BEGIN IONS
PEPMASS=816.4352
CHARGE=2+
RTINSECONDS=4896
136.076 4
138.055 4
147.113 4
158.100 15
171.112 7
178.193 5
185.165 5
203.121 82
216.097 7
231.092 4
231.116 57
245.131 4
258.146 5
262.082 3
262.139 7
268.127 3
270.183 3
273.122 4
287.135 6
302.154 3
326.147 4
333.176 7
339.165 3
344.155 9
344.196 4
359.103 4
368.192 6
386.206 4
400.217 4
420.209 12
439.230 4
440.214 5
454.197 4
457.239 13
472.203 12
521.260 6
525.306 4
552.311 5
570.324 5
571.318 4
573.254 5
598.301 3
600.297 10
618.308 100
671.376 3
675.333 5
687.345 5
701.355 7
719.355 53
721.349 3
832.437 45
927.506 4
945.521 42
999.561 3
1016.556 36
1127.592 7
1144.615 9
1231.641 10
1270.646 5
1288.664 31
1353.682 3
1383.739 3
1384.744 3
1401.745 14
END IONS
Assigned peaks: 147.11 = y1 | 262.14 = y2 | 333.18 = y3 | 420.21 = y4 | 521.26 = y5 | 618.31 = y6 | 719.36 = y7 | 832.44 = y8 | 945.52 = y9 | 1016.56 = y10 | 1144.62 = y11 | 1231.64 = y12 | 1288.66 = y13 | 1401.75 = y14 | 231.12 = b2 | 344.20 = b3 | 687.35 = b7 | 600.30 = y6-H2O | 701.36 = y7-H2O | 927.51 = y9-H2O | 1127.59 = y11-NH3 | 1270.65 = y13-H2O | 1383.74 = y14-H2O | 1384.74 = y14-NH3 | 598.30 = b6-H2O | 1353.68 = b14-NH3 | 203.12 = a2 | 171.11 = int. LG | 216.10 = int. SQ | 258.15 = int. LGS | 287.14 = int. SQA | 344.16 = int. GSQA | 400.22 = int. SQAL | 472.20 = int. PTSAD
Peptide candidates: {"MVLGSQALLTPTSADK": "99%"}
Error: -2.5 ppm
Protein: 2-hydroxyacyl-CoA lyase 2 (ILVBL, A1L0T0)
Residues: 288-303
Observed mass: 1630.856 Da
Cleavage: one end was not made by the enzyme
Order taken from the database: M1-V2

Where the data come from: The sample was sourced from Homo sapiens. Conditions of this sample: material: retinal pigment epithelium, organelle-enriched fraction; clinical group: no AMD (Minnesota Grading System stage 1). The protease here was trypsin. The mass spectrometer used for acquisition was Orbitrap Fusion Lumos.